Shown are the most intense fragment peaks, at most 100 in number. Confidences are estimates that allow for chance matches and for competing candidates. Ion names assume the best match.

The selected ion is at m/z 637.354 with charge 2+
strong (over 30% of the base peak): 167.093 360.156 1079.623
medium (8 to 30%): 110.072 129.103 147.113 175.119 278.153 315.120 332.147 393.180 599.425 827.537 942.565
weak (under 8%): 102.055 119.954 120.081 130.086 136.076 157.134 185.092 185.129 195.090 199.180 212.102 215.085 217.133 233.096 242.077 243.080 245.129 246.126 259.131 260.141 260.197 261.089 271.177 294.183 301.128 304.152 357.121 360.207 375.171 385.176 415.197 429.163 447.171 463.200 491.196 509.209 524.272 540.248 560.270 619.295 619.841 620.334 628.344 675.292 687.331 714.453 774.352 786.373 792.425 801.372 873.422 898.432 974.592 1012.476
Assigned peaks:
- 175.119: y1 +R
- 599.425: y5
- 714.453: y6 +D
- 827.537: y7 +I
- 942.565: y8 +D
- 1079.623: y9 +H
- 332.147: b2 +H[Carbamidomethyl]H
- 447.171: b3 +D
- 675.292: b5 +ID
- 774.352: b6 +V
- 873.422: b7 +V
- 271.177: y2-NH3
- 429.163: b3-H2O
- 167.093: a1
- 304.152: a2
- 628.344: precursor-H2O++
- 110.072: H immonium
Best hit: H[Carbamidomethyl]HDIDVVLIR
Probability: 60%
Other possibilities: [Carbamidomethyl]-HHDIDVVLIR, probability 25%; none of these, probability 15%
The fragments leave the site open.
Source protein: Isocitrate dehydrogenase (NAD(+)) 3 non-catalytic subunit gamma, isoform A (Idh3g, Q8MT18) | Residues: 161-170 | Organism: Drosophila melanogaster | Measured neutral mass: 1272.693 Da

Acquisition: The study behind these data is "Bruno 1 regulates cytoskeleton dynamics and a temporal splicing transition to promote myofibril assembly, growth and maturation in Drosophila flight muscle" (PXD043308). The sample is from Drosophila melanogaster. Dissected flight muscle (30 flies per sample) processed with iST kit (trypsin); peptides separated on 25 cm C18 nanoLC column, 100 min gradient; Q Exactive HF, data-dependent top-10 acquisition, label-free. The sample: material: flight muscle. For digestion, trypsin was used. MS2 spectra: HCD, acquired on Q Exactive HF.